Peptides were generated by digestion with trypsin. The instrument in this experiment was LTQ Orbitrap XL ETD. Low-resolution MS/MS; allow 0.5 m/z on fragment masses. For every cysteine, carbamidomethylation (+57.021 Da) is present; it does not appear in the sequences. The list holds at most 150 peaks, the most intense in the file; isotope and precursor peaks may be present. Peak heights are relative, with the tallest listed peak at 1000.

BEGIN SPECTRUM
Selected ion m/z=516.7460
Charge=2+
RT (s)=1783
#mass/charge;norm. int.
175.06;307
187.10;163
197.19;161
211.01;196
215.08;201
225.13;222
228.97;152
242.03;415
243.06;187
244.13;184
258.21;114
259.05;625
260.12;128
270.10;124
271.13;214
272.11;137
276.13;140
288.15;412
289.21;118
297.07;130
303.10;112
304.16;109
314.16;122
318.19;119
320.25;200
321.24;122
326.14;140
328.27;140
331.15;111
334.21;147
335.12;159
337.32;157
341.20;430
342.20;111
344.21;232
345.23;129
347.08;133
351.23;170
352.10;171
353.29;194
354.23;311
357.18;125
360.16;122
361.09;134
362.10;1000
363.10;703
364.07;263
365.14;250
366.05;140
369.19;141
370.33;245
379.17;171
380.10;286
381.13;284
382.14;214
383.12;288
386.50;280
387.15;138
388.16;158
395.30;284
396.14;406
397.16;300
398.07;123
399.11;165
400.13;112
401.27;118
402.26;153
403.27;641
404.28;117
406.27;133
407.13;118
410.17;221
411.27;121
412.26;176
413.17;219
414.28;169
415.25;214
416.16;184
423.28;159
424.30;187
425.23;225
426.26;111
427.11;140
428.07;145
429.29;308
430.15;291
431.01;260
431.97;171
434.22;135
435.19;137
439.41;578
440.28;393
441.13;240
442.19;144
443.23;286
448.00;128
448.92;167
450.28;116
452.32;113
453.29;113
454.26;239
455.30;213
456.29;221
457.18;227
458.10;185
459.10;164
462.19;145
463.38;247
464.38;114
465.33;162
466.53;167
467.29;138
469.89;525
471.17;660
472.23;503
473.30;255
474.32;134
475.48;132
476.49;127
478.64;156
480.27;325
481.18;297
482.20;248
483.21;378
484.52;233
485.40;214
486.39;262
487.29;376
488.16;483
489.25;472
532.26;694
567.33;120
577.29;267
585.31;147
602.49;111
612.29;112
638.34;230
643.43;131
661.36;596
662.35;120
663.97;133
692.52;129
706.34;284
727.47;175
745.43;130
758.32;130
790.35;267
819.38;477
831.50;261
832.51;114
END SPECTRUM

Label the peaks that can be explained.
175.06 y(1); 288.15 y(2); 403.27 y(3); 532.26 y(4); 661.36 y(5); 790.35 y(6); 225.13 b(2)-18; 354.23 b(3)-18; 483.21 b(4)-18; 612.29 b(5)-18; 344.21 a(3); 404.28 y(3) iso1; 662.35 y(5) iso1

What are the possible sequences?
ELEEEDIR - very strong, 99%

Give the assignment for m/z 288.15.
Peak at m/z 288.15, assigned y(2): the last 2 residues (IR), charge 1+.

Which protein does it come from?
Trichohyalin-plectin-homology domain-containing protein (TCDM_09813, V5B8Z3), residues 36 to 43.

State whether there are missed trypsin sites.
None were missed.